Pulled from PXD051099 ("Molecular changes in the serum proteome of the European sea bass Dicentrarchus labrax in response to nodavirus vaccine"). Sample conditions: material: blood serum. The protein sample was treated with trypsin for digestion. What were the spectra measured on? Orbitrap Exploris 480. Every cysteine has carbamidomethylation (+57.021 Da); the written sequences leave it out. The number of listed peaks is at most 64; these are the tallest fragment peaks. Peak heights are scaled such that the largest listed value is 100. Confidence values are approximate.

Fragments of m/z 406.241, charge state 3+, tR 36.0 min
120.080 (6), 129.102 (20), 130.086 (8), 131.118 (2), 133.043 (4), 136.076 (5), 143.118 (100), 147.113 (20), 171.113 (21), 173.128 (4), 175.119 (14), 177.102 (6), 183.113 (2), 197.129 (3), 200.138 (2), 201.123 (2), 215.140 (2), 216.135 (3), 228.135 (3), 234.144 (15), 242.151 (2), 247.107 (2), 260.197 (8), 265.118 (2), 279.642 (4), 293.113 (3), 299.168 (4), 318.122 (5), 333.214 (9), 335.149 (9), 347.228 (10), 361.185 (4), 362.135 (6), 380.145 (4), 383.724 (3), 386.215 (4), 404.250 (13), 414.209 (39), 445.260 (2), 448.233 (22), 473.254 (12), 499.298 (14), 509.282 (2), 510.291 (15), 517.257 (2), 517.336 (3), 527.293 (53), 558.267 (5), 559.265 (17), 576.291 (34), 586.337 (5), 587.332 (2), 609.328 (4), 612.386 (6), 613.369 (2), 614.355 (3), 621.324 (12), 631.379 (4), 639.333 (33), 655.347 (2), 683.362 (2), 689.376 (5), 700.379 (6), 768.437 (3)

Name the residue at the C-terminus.
Lysine (K).

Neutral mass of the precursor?
Take the m/z, subtract 1.00728, multiply what remains by 3, and you get 1215.701 Da.

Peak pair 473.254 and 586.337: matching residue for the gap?
The spacing of 113.083 matches leucine or isoleucine (L/I), whose residue mass is 113.084.

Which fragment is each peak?
129.10 (y1-H2O); 130.09 (y1-NH3); 147.11 (y1); 216.14 (y2-H2O); 228.14 (GGI internal); 234.14 (y2); 333.21 (y3); 404.25 (y4); 445.26 (a5); 473.25 (b5); 517.34 (y5); 527.29 (b11-NH3++); 586.34 (b6); 613.37 (y6-H2O); 614.36 (y6-NH3); 631.38 (y6); 700.38 (b7)

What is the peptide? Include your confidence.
{"KVMGGINLAVSK": "99%"}

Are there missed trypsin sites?
Missed sites: 1, after K1.

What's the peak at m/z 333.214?
m/z 333.214 represents y3, namely the last 3 residues (VSK), charge 1+.

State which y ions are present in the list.
y1, y2, y3, y4, y5 and y6.

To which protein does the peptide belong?
LA-Hbalpha1 (A0A1L6UZZ9), residues 63 to 74 (not unique: other genes encoding it, 1).